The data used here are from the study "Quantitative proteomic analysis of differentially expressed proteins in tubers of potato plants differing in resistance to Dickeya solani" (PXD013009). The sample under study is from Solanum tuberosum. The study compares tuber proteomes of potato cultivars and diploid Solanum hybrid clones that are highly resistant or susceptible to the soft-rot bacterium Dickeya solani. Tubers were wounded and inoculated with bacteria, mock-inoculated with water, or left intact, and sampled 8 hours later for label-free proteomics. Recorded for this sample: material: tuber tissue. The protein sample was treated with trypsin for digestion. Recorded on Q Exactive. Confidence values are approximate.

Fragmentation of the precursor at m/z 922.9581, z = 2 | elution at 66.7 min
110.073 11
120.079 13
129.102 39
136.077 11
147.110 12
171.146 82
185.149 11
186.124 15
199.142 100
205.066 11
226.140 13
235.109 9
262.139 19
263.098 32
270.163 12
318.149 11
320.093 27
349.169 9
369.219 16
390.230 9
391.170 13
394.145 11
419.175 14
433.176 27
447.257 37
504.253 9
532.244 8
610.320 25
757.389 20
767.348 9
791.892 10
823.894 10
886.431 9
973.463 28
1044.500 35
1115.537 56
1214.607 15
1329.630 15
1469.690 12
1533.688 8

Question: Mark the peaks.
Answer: b2 199.142 | y10 1115.537 | y1-H2O 129.102 | y4 447.257 | y9 1044.500 | y8 973.463 | int. GM(+15.99)D 320.093 | int. IGM(+15.99)D 433.176 | y5 610.320 | y6 757.389 | y2 262.139 | y12 1329.630 | y11 1214.607 | int. GK 186.124 | F immonium 120.079 | y14-CH4SO 1469.690 | int. IGM(+15.99) 318.149 | Y immonium 136.077 | int. GM(+15.99) 205.066 | y15++ 823.894 | y15-CH4SO++ 791.892 | y7 886.431 | y14++ 767.348 | y14 1533.688

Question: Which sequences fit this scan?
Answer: VVIGM(+15.99)DVAASEFYGKDK
Estimated confidence: 0.99
Runners-up: none